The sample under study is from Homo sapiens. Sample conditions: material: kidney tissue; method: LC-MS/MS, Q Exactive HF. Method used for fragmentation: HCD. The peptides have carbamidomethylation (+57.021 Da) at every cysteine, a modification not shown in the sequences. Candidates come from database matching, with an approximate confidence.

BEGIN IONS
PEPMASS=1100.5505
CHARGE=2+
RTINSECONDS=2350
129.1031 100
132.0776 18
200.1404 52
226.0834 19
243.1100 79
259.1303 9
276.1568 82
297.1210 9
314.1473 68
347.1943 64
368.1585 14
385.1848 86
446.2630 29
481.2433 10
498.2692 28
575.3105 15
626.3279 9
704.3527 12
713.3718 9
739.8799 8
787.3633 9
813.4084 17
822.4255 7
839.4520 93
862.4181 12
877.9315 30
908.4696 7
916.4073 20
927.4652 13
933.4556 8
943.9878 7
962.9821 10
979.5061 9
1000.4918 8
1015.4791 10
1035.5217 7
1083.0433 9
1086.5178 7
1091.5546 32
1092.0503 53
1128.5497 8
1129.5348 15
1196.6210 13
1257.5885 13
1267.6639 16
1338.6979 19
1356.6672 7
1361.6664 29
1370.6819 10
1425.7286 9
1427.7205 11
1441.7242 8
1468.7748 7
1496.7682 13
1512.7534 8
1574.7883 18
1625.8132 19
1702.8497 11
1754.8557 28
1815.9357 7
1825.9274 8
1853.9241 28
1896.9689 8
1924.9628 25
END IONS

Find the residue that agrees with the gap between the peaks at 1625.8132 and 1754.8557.
For a gap of 129.0425, the match is glutamate (E), with residue mass 129.0426.

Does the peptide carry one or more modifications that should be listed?
Negative.

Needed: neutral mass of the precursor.
(m/z − 1.00728) × 2 = 2199.086 Da.

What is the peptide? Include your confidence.
NQAAIQGRPPYAASAEEVAKE (secure, 99%)

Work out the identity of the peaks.
mz,ion
276.16,y2
347.19,y3
446.26,y4
575.31,y5
704.35,y6
862.42,y8
933.46,y9
1361.67,y13
1574.79,y15
1702.85,y16
1815.94,y17
908.47,y17^2+
943.99,y18^2+
979.51,y19^2+
243.11,b2
314.15,b3
385.18,b4
498.27,b5
626.33,b6
839.45,b8
1196.62,b11
1267.66,b12
1338.70,b13
1425.73,b14
713.37,b14^2+
1496.77,b15
1625.81,b16
813.41,b16^2+
1754.86,b17
877.93,b17^2+
1853.92,b18
927.47,b18^2+
1924.96,b19
962.98,b19^2+
259.13,y2-NH3
226.08,b2-NH3
297.12,b3-NH3
368.16,b4-NH3
481.24,b5-NH3
822.43,b8-NH3
739.88,b15-H2O^2+
1468.77,a15
1825.93,a18
1896.97,a19
1091.55,parent-H2O^2+
1092.05,parent-NH3^2+
200.14,internal AK

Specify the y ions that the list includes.
y2, y3, y4, y5, y6, y8, y9, y13, y15, y16, y17, y18 and y19.